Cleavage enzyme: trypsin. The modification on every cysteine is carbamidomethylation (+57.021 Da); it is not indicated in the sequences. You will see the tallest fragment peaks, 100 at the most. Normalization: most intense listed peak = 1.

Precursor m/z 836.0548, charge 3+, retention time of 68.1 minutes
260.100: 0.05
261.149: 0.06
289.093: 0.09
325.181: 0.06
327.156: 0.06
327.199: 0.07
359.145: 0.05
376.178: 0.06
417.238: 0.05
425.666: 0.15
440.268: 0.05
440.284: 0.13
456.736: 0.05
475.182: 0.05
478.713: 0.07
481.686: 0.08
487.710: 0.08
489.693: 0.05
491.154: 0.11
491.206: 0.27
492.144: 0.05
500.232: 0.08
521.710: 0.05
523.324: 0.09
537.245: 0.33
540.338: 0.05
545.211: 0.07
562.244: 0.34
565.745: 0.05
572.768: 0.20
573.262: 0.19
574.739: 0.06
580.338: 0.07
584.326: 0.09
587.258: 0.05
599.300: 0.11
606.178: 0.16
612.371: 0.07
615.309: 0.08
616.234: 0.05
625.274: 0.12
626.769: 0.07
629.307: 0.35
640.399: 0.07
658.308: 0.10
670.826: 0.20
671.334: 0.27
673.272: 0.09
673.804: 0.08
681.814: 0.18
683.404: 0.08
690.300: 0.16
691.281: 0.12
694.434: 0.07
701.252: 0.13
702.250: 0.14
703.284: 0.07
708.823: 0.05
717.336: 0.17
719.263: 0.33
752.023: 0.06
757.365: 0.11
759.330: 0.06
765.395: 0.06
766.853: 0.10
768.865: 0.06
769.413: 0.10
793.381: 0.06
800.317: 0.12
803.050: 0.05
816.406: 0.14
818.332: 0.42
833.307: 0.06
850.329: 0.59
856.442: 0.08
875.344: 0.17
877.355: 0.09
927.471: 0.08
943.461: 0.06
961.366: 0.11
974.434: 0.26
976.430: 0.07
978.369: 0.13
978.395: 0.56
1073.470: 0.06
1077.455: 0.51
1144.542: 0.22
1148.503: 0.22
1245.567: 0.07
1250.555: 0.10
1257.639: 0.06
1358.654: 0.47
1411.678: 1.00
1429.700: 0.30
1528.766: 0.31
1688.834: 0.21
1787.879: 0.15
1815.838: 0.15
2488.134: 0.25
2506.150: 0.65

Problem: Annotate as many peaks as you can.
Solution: int(QC) 289.093 | int(GVVA) 327.199 | y3 376.178 | y7^2+ 425.666 | y8^2+ 489.693 | b5 491.154 | y4 491.206 | y5-17 545.211 | y5 562.244 | y10-18^2+ 565.745 | b6 606.178 | y11^2+ 625.274 | y6-17 673.272 | y12^2+ 681.814 | y6 690.300 | b7-18 701.252 | y13-17^2+ 708.823 | y13^2+ 717.336 | b7 719.263 | y14^2+ 766.853 | b8-18 800.317 | y15^2+ 816.406 | b8 818.332 | y7-17 833.307 | y7 850.329 | b9 875.344 | y8-17 961.366 | b10 974.434 | y8 978.395 | b11 1073.470 | y9 1077.455 | b12 1144.542 | y10 1148.503 | b14 1358.654 | b15-18 1411.678 | b15 1429.700 | b16 1528.766 | y16 1688.834 | y17 1787.879 | precursor 2506.150

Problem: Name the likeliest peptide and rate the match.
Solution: GCSADDIVGVVAITAVQCQADDNK
Conf.: near certain, 99%

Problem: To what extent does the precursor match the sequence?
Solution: -2.0 ppm, based on a calculated m/z of 836.0565.

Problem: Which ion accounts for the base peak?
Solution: The signal at m/z 1411.678 is annotated b15-18: the first 15 residues (GCSADDIVGVVAITA), charge 1+ after loss of water.

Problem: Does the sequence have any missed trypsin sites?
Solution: None were missed.

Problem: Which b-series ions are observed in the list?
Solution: b5, b6, b7, b8, b9, b10, b11, b12, b14, b15 and b16.